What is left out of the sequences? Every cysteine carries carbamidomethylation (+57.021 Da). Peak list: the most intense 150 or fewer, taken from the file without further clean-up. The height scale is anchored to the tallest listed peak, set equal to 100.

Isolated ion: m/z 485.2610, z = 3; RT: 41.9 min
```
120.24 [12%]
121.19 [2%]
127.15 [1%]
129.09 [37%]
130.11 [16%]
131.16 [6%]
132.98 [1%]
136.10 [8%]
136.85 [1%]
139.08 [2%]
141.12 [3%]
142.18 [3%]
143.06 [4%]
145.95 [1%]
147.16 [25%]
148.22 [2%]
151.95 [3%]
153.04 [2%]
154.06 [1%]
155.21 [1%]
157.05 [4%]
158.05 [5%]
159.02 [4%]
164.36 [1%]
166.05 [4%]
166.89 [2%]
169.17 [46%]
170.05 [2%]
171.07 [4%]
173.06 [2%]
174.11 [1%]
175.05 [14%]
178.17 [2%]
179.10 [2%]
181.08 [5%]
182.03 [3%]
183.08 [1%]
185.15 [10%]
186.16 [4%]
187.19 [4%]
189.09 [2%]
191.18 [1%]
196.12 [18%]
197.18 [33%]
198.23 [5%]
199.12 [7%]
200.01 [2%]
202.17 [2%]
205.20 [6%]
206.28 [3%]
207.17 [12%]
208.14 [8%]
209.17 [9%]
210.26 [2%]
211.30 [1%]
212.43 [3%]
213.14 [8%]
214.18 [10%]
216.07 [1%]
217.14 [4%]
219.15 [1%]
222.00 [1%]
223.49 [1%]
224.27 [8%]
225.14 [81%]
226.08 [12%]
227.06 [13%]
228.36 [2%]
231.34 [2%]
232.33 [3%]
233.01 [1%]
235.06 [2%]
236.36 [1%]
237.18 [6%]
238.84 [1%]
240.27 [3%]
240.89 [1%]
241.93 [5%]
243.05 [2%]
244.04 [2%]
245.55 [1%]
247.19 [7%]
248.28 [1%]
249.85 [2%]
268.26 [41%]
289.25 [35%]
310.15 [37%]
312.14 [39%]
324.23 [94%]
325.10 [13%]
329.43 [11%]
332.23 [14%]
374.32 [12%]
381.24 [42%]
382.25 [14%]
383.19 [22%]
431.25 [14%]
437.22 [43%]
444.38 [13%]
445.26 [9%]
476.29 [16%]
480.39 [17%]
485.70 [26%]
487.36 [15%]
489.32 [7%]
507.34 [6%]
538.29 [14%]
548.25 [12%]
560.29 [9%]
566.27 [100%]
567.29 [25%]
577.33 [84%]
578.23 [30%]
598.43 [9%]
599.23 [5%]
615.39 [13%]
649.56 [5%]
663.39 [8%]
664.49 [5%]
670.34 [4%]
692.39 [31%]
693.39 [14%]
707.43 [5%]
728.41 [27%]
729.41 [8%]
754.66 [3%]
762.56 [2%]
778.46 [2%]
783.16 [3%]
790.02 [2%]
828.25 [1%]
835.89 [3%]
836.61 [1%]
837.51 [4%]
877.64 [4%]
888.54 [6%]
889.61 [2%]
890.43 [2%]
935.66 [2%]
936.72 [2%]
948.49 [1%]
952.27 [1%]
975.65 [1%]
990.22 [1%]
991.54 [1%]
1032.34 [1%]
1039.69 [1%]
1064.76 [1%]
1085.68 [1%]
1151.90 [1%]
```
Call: SHVLEPVDPVAYK
Chance of being right: 0.99
Competing matches: none in contention
Modifications: none
Chemical formula: C67H104N16O20
Precursor error: -0.1 ppm
Share of listed intensity explained: 54%
Protein: Malate synthase G (glcB, I7FMS9)
Taxon: Mycolicibacterium smegmatis
Marked peaks: 566.27: b(5) | 324.23: b(3) | 577.33: y(5) | 225.14: b(2) | 437.22: b(4) | 381.24: y(3) | 129.09: y(1)-H2O | 310.15: y(2) | 289.25: y(5)^2 | 197.18: a(2) | 692.39: y(6) | 578.23: y(5) M+1 | 567.29: b(5) M+1 | 147.16: y(1) | 480.39: y(4) | 332.23: b(6)^2 | 538.29: a(5) | 693.39: y(6) M+1 | 382.25: y(3) M+1 | 615.39: y(11)^2 | 207.17: b(2)-H2O | 548.25: b(5)-H2O | 560.29: y(5)-NH3 | 136.10: Imm-Y | 663.39: b(6) | 888.54: y(8) | 889.61: y(8) M+1

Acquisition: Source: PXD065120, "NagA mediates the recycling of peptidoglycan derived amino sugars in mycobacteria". Sample species: Mycolicibacterium smegmatis. Recorded for this sample: material: whole cells; medium: Middlebrook 7H9; time: mid-exponential phase (OD600 0.8); genotype: wild type. Enzymatic digestion was performed using trypsin. Tandem mass spectra were obtained on Orbitrap Fusion. Fragment m/z values are accurate only to about 0.5.